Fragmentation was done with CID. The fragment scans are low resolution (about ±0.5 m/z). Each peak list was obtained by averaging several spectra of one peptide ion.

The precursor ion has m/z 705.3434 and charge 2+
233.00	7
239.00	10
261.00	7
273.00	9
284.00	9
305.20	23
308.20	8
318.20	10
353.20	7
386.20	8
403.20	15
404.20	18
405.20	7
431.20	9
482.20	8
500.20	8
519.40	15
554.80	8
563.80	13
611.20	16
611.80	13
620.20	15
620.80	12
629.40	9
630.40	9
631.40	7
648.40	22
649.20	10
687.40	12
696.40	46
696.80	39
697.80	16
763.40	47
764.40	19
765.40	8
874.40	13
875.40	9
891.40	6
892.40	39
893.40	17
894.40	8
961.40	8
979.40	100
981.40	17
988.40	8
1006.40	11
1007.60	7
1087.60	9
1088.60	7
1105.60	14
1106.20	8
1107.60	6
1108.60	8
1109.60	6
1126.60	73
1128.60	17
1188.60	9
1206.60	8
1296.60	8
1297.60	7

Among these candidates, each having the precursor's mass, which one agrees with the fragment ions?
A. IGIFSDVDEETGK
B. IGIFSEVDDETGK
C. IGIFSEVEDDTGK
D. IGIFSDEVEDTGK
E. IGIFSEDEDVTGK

Result: E, IGIFSEDEDVTGK. For the b and y ions, the match counts are 12 for A, 13 for B, 14 for C, 13 for D and 17 for E.

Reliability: very strong, 99%
Fragment annotation: y3+ (305.20); y4+ (404.20); y5+ (519.40); y6+ (648.40); y7+ (763.40); y8+ (892.40); y9+ (979.40); y10+ (1126.60); y10++ (563.80); y12+ (1296.60); b3+ (284.00); b4+ (431.20); b8+ (891.40); b9+ (1006.40); b10+ (1105.60); b11+ (1206.60); y4-H2O+ (386.20); y9-H2O+ (961.40); y10-H2O+ (1108.60); b5-H2O+ (500.20); b6-H2O+ (629.40); b9-H2O+ (988.40); b10-H2O+ (1087.60); b11-H2O+ (1188.60); a4+ (403.20); p-H2O++ (696.40); y7+ M+1 (764.40); y8+ M+1 (893.40); b9+ M+1 (1007.60); b10-H2O+ M+1 (1088.60); y12+ M+1 (1297.60)